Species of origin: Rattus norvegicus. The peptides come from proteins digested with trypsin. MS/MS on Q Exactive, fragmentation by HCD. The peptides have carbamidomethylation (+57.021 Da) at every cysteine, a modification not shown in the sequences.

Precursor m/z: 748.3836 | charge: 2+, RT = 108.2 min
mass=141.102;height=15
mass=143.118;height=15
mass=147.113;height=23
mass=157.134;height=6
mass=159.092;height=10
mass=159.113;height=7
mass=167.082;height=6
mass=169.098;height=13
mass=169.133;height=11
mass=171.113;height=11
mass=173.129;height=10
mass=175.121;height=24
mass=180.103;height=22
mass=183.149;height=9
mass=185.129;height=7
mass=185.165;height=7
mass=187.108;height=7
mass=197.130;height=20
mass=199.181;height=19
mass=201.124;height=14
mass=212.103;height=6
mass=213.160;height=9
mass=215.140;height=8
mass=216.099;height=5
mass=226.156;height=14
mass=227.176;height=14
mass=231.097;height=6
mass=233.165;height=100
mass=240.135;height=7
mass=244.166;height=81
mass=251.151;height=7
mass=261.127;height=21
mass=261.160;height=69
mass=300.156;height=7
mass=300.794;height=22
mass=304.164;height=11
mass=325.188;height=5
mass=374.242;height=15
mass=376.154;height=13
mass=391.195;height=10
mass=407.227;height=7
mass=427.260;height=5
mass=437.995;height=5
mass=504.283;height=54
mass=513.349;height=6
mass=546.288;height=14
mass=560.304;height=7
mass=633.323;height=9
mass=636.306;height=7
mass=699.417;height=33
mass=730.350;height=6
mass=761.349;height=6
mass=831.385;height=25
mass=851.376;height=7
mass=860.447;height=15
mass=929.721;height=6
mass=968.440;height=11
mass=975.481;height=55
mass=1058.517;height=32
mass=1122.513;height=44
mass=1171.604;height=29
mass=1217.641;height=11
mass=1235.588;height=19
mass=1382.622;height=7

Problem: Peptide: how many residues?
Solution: 12 residues long.

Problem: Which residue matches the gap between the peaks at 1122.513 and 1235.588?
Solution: Peak-to-peak difference 113.075; matches leucine or isoleucine (L/I), residue mass 113.084.

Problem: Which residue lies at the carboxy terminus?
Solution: K, that is, lysine.

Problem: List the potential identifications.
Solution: IFLM(+15.99)DLNEPYPK
Estimated confidence: high

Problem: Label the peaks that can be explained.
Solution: y1 (147.11), y2-H2O (226.16), a2 (233.17), y2 (244.17), internal-LM(+15.99) (261.13), b2 (261.16), b3 (374.24), internal-LM(+15.99)D (376.15), y3 (407.23), y4 (504.28), y5 (633.32), b5 (636.31), y6-NH3 (730.35), y7 (860.45), y8 (975.48), y9-CH4SO (1058.52), y9 (1122.51), y10-CH4SO (1171.60), y10 (1235.59)

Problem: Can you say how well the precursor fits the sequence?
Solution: The theoretical m/z is 748.3787, which gives an error of +6.5 ppm.

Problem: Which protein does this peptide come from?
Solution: Serum paraoxonase/lactonase 3 (Pon3, Q68FP2), residues 85 to 96.

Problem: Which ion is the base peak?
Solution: m/z 233.165 = a2; the first 2 residues (IF), charge 1+, minus CO.

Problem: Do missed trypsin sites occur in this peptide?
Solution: No missed sites.